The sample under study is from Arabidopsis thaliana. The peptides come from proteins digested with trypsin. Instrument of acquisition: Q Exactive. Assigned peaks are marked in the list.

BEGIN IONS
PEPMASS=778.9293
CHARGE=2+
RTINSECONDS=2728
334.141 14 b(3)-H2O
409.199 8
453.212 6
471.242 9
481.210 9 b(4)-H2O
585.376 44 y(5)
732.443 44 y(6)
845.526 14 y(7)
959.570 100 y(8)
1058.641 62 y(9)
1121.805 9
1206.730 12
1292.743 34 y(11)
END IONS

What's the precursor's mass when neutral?
Using (m/z − 1.00728) × 2, the mass is 1555.844 Da.

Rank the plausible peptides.
YTSFVNLFPLLSR
Probability correct: 0.99
Also possible: n/a